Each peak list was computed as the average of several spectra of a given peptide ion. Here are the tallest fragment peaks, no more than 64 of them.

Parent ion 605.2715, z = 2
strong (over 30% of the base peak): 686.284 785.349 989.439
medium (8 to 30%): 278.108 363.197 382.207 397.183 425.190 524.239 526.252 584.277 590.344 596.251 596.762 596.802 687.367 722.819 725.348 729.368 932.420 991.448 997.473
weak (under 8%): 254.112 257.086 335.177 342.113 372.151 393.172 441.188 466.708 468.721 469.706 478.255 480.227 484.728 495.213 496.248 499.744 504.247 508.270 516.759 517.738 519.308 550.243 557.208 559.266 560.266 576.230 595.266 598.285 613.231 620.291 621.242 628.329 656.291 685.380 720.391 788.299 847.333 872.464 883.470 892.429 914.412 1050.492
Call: GYGFVC[Carbamidomethyl]YSTR, 99%
Modified residues: carbamidomethylation on C6
Elemental formula: C54H76N14O16S
Explained intensity: 57%
Bond coverage: 6 of 9
Assigned peaks:
- 278.108: b3
- 363.197: y3
- 393.172: y6++
- 397.183: a4
- 425.190: b4
- 466.708: y7++
- 495.213: y8++
- 496.248: a5
- 524.239: b5
- 526.252: y4
- 596.251: prec-H2O++
- 596.762: prec-NH3++
- 686.284: y5
- 785.349: y6
- 847.333: b7
- 914.412: y7-H2O
- 932.420: y7
- 989.439: y8

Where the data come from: This sample is of Zea mays origin. The spectra were recorded with CID fragmentation.